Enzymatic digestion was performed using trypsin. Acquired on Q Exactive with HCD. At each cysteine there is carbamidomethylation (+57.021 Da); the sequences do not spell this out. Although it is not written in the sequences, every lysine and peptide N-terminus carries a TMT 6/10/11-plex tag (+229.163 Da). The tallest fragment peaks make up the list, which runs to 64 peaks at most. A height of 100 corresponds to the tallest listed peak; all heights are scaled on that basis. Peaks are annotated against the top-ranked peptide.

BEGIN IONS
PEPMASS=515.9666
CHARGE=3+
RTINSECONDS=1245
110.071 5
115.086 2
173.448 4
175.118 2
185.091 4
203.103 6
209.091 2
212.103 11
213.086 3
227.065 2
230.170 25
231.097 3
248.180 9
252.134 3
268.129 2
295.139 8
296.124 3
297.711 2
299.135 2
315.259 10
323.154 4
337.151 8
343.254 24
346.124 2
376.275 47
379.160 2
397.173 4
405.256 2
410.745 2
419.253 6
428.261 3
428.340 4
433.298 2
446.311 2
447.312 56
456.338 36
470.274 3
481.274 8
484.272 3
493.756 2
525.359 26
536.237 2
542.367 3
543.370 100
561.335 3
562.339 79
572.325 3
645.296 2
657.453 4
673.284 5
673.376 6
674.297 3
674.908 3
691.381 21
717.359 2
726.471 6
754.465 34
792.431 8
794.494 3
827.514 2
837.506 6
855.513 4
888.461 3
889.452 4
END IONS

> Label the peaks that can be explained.
185.091 → internal SP
203.103 → internal TE-CO
212.103 → internal PN
213.086 → internal TE-H2O
230.170 → tag ion
231.097 → internal TE
299.135 → internal SPN
315.259 → a1
343.254 → b1
346.124 → internal TED
376.275 → y1
428.340 → a2
447.312 → y2
456.338 → b2
493.756 → y7-NH3^2
525.359 → b3-H2O
543.370 → b3
562.339 → y3
673.376 → y4-H2O
691.381 → y4
726.471 → a5
754.465 → b5
792.431 → y5
827.514 → a6
837.506 → b6-H2O
855.513 → b6
888.461 → y6-H2O
889.452 → y6-NH3

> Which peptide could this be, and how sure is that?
{"IISPNTEDAK": "confident, 99%"}

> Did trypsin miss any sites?
Zero.